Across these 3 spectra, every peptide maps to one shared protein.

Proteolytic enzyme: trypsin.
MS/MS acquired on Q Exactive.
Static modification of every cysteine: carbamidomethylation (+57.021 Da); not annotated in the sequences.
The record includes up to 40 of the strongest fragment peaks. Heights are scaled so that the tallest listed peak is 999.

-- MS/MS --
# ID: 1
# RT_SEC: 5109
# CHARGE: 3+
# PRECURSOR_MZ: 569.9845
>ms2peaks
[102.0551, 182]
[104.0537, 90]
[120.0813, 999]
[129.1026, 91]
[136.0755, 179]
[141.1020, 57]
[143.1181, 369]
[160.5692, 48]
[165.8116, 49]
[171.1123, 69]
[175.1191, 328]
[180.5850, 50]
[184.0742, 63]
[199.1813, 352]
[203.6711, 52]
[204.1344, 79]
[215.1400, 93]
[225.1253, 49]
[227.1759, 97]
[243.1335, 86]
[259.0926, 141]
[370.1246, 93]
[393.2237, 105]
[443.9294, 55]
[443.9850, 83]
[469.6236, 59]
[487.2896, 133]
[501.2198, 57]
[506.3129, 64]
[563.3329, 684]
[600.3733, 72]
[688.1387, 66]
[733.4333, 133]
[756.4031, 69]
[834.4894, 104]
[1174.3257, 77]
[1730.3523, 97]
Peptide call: LIEEEIFTGLGIAFR [almost certain]
Peak assignments: Imm-E 102.0551; Imm-F 120.0813; internal GL-28 143.1181; internal GL 171.1123; y1 175.1191; a2 199.1813; internal IE-28 215.1400; internal IE-18 225.1253; b2 227.1759; internal IE 243.1335; internal EE 259.0926; y3 393.2237; internal IEEE 501.2198; y4 506.3129; y5 563.3329; y7 733.4333; y8 834.4894

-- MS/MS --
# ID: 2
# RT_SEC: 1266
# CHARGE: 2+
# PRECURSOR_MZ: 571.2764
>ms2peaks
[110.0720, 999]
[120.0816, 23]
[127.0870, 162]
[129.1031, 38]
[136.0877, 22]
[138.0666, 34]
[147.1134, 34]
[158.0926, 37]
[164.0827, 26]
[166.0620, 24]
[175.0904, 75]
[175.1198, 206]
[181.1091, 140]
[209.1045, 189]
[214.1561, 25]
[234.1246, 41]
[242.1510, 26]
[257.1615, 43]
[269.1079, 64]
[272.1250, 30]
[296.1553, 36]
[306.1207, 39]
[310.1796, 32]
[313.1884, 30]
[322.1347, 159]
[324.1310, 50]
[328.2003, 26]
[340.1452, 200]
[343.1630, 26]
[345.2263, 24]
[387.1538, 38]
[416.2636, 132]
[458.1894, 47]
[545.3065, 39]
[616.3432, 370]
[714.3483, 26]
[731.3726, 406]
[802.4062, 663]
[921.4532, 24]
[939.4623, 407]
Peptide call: AMHADAEAAVR [almost certain]
Peak assignments: Imm-H 110.0720; y1-17 158.0926; a2 175.0904; y1 175.1198; internal HA-28 181.1091; internal HA 209.1045; internal AAV 242.1510; y2-17 257.1615; internal MH 269.1079; internal AEA 272.1250; b3-18 322.1347; internal HAD 324.1310; y3-17 328.2003; b3 340.1452; internal AEAA 343.1630; y3 345.2263; internal ADAE 387.1538; y4 416.2636; y5 545.3065; y6 616.3432; y7-17 714.3483; y7 731.3726; y8 802.4062; y9-18 921.4532; y9 939.4623

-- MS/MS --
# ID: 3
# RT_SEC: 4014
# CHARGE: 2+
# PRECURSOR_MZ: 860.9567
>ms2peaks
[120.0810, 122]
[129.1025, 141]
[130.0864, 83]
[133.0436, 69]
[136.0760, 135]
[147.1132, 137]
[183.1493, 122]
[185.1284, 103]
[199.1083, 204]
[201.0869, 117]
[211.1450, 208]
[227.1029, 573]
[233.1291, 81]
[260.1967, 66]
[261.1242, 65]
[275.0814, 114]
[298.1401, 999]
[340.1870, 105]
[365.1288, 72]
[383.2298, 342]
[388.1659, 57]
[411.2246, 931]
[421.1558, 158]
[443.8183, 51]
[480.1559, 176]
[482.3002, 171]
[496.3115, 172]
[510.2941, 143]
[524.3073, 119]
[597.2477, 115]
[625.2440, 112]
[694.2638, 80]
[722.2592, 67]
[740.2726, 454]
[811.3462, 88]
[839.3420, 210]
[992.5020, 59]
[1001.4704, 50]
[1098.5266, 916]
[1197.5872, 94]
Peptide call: IPEALVPYCGFDVIK [almost certain]
Peak assignments: Imm-F 120.0810; y1-18 129.1025; y1-17 130.0864; Imm-C(cam) 133.0436; Imm-Y 136.0760; y1 147.1132; a2 183.1493; b2 211.1450; y2 260.1967; internal PEA 298.1401; b3 340.1870; internal CGF 365.1288; a4 383.2298; b4 411.2246; internal PYC 421.1558; internal CGFD 480.1559; a5 496.3115; internal PEALV 510.2941; b5 524.3073; internal PYCGF 625.2440; internal PYCGFD 740.2726; y8 1001.4704; y9 1098.5266; y10 1197.5872

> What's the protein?
Serine--tRNA ligase (serS, A0AA87TG11, Treponema medium).

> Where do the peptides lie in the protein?
AMHADAEAAVR (22-32), LIEEEIFTGLGIAFR (302-316), IPEALVPYCGFDVIK (408-422).

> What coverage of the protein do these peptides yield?
10% (41 of 424 residues).